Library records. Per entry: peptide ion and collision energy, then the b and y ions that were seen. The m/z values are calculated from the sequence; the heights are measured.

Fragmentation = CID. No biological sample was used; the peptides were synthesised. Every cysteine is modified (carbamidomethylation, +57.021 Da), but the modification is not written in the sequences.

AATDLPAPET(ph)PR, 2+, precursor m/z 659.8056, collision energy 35
244.129=2 b3;
272.172=5 y2;
359.156=11 b4;
424.189=3 y7²⁺;
453.186=4 y3;
472.240=54 b5;
480.731=3 y8²⁺;
569.293=4 b6;
582.228=2 y4;
588.768=7 y10²⁺;
624.287=7 y11²⁺;
640.330=13 b7;
679.281=23 y5;
750.318=6 y6;
847.371=100 y7;
866.425=1 b9;
960.455=4 y8;
1047.439=1 b10;
1075.482=1 y9;
1144.492=1 b11

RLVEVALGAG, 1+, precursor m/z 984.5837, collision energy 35
369.261=9 b3;
498.303=100 b4;
597.372=23 b5;
616.330=1 y7;
668.409=38 b6;
715.398=2 y8;
781.493=49 b7;
828.483=4 y9;
838.515=53 b8;
909.552=74 b9

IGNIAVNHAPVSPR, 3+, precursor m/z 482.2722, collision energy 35
171.113=4 b2;
278.166=10 y5²⁺;
285.156=15 b3;
313.685=2 y6²⁺;
359.204=4 y3;
382.214=7 y7²⁺;
398.240=15 b4;
410.227=2 b8²⁺;
439.236=12 y8²⁺;
445.746=12 b9²⁺;
458.272=3 y4;
469.277=6 b5;
488.770=10 y9²⁺;
524.288=100 y10²⁺;
555.325=44 y5;
568.345=2 b6;
580.830=19 y11²⁺;
626.362=6 y6;
637.852=39 y12²⁺;
666.363=96 y13²⁺;
763.421=1 y7;
819.447=1 b8;
890.484=3 b9

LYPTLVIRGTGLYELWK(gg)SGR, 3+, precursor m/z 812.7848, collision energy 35
277.155=7 b2;
319.172=14 y3;
374.207=14 b3;
430.741=7 y6²⁺;
561.310=43 y4;
576.793=7 y8²⁺;
586.345=7 b11²⁺;
588.339=7 b5;
642.887=14 b12²⁺;
687.408=14 b6;
712.370=7 y11²⁺;
724.419=14 b13²⁺;
740.881=21 y12²⁺;
747.390=79 y5;
788.940=21 b14²⁺;
800.492=29 b7;
845.482=14 b15²⁺;
860.474=21 y6;
875.473=21 y14²⁺;
925.008=21 y15²⁺;
938.522=21 b16²⁺;
956.593=14 b8;
981.550=29 y16²⁺;
989.516=14 y7;
1032.073=21 y17²⁺;
1059.591=21 b17²⁺;
1080.600=100 y18²⁺;
1114.662=7 b10;
1131.618=7 b19²⁺;
1152.580=14 y8

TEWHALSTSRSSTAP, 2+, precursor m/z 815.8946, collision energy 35
413.198=2 b7²⁺;
417.177=2 b3;
539.280=3 y11²⁺;
554.236=10 b4;
585.289=5 b10²⁺;
607.810=5 y12²⁺;
618.321=4 y6;
625.273=16 b5;
628.805=3 b11²⁺;
672.321=4 b12²⁺;
700.849=24 y13²⁺;
705.353=15 y7;
722.844=39 b13²⁺;
738.357=19 b6;
758.363=100 b14²⁺;
765.371=2 y14²⁺;
806.400=27 y8;
825.389=3 b7;
893.432=29 y9;
926.437=1 b8;
1006.516=26 y10;
1013.469=3 b9;
1077.553=23 y11;
1169.570=4 b10;
1214.612=7 y12;
1256.602=2 b11;
1343.634=2 b12;
1444.682=2 b13;
1515.719=3 b14

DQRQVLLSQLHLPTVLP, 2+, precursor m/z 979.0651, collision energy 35
526.324=4 y5;
639.408=2 y6;
659.865=4 b11²⁺;
716.407=10 b12²⁺;
740.405=2 b6;
764.933=1 b13²⁺;
776.466=3 y7;
815.457=5 b14²⁺;
853.489=5 b7;
864.991=24 b15²⁺;
889.551=2 y8;
921.552=100 y16²⁺;
940.521=2 b8;
1068.580=1 b9;
1104.641=2 y10;
1181.664=5 b10;
1217.725=1 y11;
1318.723=5 b11;
1431.807=15 b12